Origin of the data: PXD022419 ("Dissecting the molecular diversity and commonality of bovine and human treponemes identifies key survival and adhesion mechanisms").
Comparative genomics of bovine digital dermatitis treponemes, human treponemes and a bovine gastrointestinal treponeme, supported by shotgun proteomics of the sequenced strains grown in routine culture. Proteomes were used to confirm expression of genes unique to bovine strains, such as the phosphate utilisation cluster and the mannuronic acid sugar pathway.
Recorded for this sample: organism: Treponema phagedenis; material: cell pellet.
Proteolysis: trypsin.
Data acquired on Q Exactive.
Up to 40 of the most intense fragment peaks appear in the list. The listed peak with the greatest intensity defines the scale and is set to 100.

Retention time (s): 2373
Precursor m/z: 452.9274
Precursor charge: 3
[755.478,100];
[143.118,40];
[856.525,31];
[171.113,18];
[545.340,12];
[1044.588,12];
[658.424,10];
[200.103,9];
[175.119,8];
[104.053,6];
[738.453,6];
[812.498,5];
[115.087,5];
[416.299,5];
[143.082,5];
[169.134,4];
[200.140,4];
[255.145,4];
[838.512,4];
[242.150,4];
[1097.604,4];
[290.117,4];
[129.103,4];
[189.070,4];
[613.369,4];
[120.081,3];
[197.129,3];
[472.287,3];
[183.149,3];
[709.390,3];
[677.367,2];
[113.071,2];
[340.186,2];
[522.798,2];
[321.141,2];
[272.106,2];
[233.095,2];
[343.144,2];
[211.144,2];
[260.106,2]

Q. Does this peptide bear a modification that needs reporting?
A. No modification to report.

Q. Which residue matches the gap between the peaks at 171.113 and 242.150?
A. The step is 71.037; alanine (A) has residue mass 71.037 and matches it.

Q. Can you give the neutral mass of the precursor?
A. Evaluating 3 × (m/z − 1.00728) gives 1355.760 Da.

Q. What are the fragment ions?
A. 175.12 (y1); 416.30 (y3); 545.34 (y4); 658.42 (y5); 755.48 (y6); 856.53 (y7); 1044.59 (y9); 522.80 (y9++); 171.11 (b2); 242.15 (b3); 200.14 (y3-NH3++); 738.45 (y6-NH3); 838.51 (y7-H2O); 143.12 (a2); 115.09 (int(AA-CO)); 143.08 (int(AA)); 183.15 (int(PL-CO)); 189.07 (int(GM)); 200.10 (int(AAG)); 211.14 (int(PL)); 233.10 (int(MT)); 260.11 (int(AGM)); 272.11 (int(GMT-H2O)); 290.12 (int(GMT)); 340.19 (int(PLE)); 104.05 (immonium M)

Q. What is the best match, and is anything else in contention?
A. AVAAGMTPLELKR - confident, 99%